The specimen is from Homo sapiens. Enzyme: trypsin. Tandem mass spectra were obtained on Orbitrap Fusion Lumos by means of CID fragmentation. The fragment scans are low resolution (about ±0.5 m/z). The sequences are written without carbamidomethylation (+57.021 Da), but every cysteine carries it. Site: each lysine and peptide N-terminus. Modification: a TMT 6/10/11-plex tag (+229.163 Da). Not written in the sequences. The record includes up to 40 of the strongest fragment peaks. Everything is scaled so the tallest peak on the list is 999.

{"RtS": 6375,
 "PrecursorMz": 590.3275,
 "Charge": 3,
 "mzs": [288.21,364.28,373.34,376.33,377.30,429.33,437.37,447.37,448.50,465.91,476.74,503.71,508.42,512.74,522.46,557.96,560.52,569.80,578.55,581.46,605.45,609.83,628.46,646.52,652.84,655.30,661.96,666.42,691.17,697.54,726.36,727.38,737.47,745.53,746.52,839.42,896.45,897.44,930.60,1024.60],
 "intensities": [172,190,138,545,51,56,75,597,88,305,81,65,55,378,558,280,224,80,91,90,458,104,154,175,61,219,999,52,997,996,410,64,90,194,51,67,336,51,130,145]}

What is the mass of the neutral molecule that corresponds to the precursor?
1767.961 Da, from (m/z − 1.00728) × 3.

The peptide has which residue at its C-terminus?
Lysine (K).

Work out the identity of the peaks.
  376.33 y1 +K
  447.37 y2 +A
  560.52 y3 +L
  666.42 b3 +CYI
  737.47 b4 +A
  476.74 b7++ +SAG
  512.74 b8++ +A
  569.80 b9++ +D
  605.45 b10++ +A
  661.96 b11++ +L
  697.54 b12++ +A
  652.84 b11-H2O++
  377.30 y1 isotope

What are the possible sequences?
CYIASAGADALAK [0.99]

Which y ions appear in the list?
y1, y2 and y3.

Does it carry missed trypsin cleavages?
Zero missed sites.

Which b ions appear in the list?
b3, b4, b7, b8, b9, b10, b11 and b12.

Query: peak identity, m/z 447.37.
That's y2 at m/z 447.37, in other words the last 2 residues (AK), charge 1+.